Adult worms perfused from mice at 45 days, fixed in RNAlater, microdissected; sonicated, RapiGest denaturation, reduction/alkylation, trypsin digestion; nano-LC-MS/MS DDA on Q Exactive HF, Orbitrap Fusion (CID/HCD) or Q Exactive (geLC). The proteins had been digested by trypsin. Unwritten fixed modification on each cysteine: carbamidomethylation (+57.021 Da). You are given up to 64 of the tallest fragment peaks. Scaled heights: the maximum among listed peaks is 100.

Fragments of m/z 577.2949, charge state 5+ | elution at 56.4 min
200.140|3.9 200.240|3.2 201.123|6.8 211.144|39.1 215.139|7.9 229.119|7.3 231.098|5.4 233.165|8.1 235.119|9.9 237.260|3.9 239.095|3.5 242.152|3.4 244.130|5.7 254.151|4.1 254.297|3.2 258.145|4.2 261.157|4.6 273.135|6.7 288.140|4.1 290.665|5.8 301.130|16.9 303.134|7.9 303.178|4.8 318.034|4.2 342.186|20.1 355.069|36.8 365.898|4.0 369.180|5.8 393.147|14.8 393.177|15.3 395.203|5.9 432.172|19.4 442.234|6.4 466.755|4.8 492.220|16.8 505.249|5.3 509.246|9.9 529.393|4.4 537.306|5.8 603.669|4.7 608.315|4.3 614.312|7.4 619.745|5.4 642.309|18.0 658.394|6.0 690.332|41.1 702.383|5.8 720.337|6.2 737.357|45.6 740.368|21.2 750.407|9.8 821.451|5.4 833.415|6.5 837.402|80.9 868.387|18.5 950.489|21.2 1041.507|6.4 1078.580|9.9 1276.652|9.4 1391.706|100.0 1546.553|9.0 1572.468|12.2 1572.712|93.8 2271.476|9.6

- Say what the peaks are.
  201.123: internal-VE-CO | 211.144: internal-LP | 229.119: internal-VE | 233.165: internal-LF-CO | 235.119: internal-HP | 242.152: internal-IQ | 244.130: internal-DK | 258.145: b2 | 261.157: internal-LF | 273.135: internal-YH-CO | 301.130: internal-YH | 303.178: y2 | 342.186: internal-PIM | 369.180: b6++ | 395.203: b3 | 432.172: internal-MYH | 492.220: b4-NH3 | 505.249: internal-PIMY | 509.246: b4 | 608.315: b5 | 642.309: internal-PIMYH | 690.332: y5 | 702.383: internal-PTDKLF | 720.337: b6-NH3 | 737.357: b6 | 833.415: b7-NH3 | 837.402: y6 | 950.489: y7 | 1078.580: y8 | 1276.652: y10-H2O | 1391.706: y11

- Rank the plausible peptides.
  KEHNVELPIMYHPTDKLFNCIQR (prob. 99%)

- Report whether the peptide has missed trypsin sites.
  Uncut after K1 and K16; total 2.

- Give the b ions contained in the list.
  b2, b3, b4, b5 and b6.

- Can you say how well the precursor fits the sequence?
  Taking 577.2946 as the calculated m/z, the error equals +0.5 ppm.